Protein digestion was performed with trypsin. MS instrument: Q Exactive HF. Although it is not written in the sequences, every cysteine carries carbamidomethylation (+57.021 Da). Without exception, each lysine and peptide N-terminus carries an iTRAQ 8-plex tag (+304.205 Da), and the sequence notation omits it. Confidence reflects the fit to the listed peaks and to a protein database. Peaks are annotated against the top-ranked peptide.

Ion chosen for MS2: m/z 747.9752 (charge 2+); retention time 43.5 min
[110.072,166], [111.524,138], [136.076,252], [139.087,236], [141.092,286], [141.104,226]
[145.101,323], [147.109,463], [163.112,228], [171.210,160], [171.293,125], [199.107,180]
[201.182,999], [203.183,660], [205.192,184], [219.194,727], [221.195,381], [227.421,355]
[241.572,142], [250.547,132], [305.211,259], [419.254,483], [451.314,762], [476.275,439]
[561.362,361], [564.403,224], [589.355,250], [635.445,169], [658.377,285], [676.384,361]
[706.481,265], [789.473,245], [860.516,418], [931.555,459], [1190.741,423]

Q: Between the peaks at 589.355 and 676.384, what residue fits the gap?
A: The match is serine (S): gap 87.029, residue mass 87.032.

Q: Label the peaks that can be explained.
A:
451.314 → y1
564.403 → y2
635.445 → y3
706.481 → y4
419.254 → b1
476.275 → b2
589.355 → b3
676.384 → b4
789.473 → b5
860.516 → b6
931.555 → b7
658.377 → b4-H2O
561.362 → a3
305.211 → whole tag

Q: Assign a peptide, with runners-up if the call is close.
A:
1. NGLSLAALK - secure

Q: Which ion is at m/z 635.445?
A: The m/z 635.445 peak is y3, meaning the last 3 residues (ALK), charge 1+.

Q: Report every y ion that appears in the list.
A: y1, y2, y3 and y4.